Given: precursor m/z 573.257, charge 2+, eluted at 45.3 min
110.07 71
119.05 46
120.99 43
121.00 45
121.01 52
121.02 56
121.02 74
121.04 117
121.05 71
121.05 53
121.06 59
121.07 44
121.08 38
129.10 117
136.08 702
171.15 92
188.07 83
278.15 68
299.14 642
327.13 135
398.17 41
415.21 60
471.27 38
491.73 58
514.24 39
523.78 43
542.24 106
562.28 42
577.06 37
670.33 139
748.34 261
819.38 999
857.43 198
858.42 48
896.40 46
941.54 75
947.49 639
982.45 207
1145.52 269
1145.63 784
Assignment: YYAGEFHKM (0.99)
PTMs: none
Monoisotopic mass: 1144.5012 Da
Matched intensity: 49%
Bond coverage: 6 of 8
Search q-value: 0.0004
Source protein: 1-phosphatidylinositol 3-phosphate 5-kinase (PIKFYVE, Q9Y2I7)
Position in protein: 1825-1833
Taxon: Homo sapiens
Residues whose order the peaks leave open: G4-E5, K8-M9
Labelled peaks:
mz,ion
110.07,imm(H)
136.08,imm(Y)
278.15,y2
299.14,a2
327.13,b2
398.17,b3
415.21,y3
491.73,y8(2+)
562.28,y4
748.34,y6
819.38,y7
982.45,y8

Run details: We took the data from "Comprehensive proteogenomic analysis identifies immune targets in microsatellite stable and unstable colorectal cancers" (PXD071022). Sample source (organism): Homo sapiens. Experimental condition: material: primary tumor tissue (colon); clinical group: colorectal adenocarcinoma; extract: HLA class I peptides (W6/32 immunoprecipitation). These are peptides measured without any protease digest. These spectra were measured on Orbitrap Ascend.